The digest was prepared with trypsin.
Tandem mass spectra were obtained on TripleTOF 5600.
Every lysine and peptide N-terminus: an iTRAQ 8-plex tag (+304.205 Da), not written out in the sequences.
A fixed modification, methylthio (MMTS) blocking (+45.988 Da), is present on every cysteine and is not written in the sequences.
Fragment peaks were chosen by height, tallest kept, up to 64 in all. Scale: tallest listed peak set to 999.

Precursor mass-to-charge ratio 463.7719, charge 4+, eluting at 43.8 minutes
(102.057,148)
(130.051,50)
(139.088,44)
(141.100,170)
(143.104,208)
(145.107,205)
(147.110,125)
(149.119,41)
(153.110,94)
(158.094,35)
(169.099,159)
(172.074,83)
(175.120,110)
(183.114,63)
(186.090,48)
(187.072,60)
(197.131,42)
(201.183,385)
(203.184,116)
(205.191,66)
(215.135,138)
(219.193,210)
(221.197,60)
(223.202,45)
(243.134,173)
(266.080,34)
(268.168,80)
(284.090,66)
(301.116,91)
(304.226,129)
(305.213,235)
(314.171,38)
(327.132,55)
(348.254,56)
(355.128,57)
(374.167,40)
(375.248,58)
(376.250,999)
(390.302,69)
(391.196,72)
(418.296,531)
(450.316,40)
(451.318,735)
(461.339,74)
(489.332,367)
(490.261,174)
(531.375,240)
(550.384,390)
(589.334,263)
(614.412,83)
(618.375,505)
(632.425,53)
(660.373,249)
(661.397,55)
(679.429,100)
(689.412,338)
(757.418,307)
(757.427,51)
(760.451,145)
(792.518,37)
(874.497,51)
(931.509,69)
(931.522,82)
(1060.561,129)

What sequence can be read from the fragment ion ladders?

Precursor (4+) at m/z 463.7719: neutral mass 1851.058 Da.

y series, reading in from the C-terminus, initial value water plus a proton (19.018):
y1 451.318: +432.300 = K(+304.21)
y2 550.384: +99.066 = V
y3 679.429: +129.045 = E
y4 792.518: +113.089 = L/I
What is left from the last y ion to MH+: 1059.55 = a gap of unknown composition

b series, N-terminal residue first, counted from a proton (1.007):
b1 376.250: +375.243 = A with the terminal +304.21
b2 489.332: +113.082 = L/I
b3 618.375: +129.043 = E
b4 689.412: +71.037 = A
b5 760.451: +71.039 = A
b6 874.497: +114.046 = N
b7 931.509: +57.012 = G
b8 1060.561: +129.052 = E

matched_peptide = ALEAANGELEVK; calculated_mass = 1851.056 Da. These steps cannot tell L from I.

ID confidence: firm
Explained peaks: 451.318: y1 | 550.384: y2 | 679.429: y3 | 792.518: y4 | 376.250: b1 | 489.332: b2 | 618.375: b3 | 689.412: b4 | 760.451: b5 | 874.497: b6 | 931.509: b7 | 1060.561: b8 | 348.254: a1 | 461.339: a2 | 301.116: int. NGE | 314.171: int. LEA | 305.213: tag ion